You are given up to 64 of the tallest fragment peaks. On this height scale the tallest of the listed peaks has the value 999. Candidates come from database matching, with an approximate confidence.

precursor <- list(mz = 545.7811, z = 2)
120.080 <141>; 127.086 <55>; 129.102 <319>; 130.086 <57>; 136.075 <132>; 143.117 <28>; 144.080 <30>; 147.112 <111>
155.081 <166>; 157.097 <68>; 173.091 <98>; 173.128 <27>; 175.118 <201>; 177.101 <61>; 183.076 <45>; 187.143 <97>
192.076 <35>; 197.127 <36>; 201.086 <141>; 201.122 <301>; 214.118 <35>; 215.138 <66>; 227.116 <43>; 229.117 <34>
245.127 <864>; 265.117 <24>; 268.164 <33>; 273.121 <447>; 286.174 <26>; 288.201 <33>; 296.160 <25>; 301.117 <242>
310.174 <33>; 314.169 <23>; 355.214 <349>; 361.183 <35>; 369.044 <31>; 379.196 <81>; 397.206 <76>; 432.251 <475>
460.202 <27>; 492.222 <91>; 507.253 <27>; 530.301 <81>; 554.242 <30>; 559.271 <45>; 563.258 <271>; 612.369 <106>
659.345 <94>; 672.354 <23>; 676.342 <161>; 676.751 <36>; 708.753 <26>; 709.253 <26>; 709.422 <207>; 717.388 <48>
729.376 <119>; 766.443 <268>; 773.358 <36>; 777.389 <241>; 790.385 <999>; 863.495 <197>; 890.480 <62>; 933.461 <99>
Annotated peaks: 175.118 is y1, 361.183 is y3, 492.222 is y4, 563.258 is y5, 676.342 is y6, 777.389 is y7, 890.480 is y8, 201.086 is b2, 314.169 is b3, 273.121 is y2-NH3, 183.076 is b2-H2O, 296.160 is b3-H2O, 397.206 is b4-H2O, 173.091 is a2, 286.174 is a3
Rank 1: EALTLAMADR
Confidence: 0.99
Cleavages seen: 7 of 9; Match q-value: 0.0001; From protein: Synemin (Synm, Q70IV5); Position in protein: 281-290

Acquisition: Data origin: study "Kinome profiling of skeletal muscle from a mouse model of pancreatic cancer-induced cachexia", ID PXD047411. The sample comes from Mus musculus. The study examines how pancreatic cancer-induced cachexia changes the active kinome of skeletal muscle. Mice received orthotopic pancreatic cancer cells or a sham surgery. Quadriceps muscle was collected when tumour-bearing mice showed cachexia and was profiled by kinase inhibitor bead enrichment and LC-MS/MS. Experimental condition: strain: C57BL/6J; material: quadriceps muscle; extract: multiplexed kinase inhibitor bead enrichment. Digestion: trypsin. The instrument was Q Exactive HF, and the fragmentation method was HCD.